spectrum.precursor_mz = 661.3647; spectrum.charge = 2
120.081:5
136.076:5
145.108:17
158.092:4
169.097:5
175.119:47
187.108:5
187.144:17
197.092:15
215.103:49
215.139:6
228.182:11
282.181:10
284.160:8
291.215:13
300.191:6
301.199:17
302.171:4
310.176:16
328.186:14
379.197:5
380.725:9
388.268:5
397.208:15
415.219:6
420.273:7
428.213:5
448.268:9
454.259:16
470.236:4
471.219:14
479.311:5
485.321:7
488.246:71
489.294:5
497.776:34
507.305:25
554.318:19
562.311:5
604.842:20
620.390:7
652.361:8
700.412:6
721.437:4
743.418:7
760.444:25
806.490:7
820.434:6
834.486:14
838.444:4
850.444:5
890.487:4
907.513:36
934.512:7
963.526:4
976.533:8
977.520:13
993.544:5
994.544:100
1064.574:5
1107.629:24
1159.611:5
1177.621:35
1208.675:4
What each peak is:
mz,ion
175.119,y1
488.246,y4
760.444,y5
380.725,y5^2+
907.513,y6
454.259,y6^2+
994.544,y7
497.776,y7^2+
1107.629,y8
554.318,y8^2+
1208.675,y9
604.842,y9^2+
215.103,b2
328.186,b3
415.219,b4
834.486,b6
158.092,y1-17
470.236,y4-18
471.219,y4-17
743.418,y5-17
890.487,y6-17
976.533,y7-18
977.520,y7-17
197.092,b2-18
310.176,b3-18
397.208,b4-18
187.108,a2
300.191,a3
806.490,a6
652.361,precursor-18^2+
187.144,internal TL-28
215.139,internal TL
284.160,internal TLS-18
302.171,internal TLS
420.273,internal FK(itraq4)
489.294,internal SFK(itraq4)-18
507.305,internal SFK(itraq4)
620.390,internal LSFK(itraq4)
120.081,F immonium
145.108,tag ion
Rank 1: (ac)-ATLSFK(itraq4)PSER [very strong, 99%]
Chemical formula: C56[13C]3H96N15[15N]O18 | Share of listed intensity explained: 79% | From protein: Tektin-2 (Tekt2, Q922G7) | Protein positions: 2-11

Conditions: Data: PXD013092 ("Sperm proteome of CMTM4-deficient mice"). The sample was sourced from Mus musculus. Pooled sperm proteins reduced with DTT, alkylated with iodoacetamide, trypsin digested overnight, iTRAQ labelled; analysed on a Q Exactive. Experimental condition: material: sperm; itraq mix: Cmtm4 knockout and wild type. The proteins underwent trypsin digestion. Spectrometer: Q Exactive.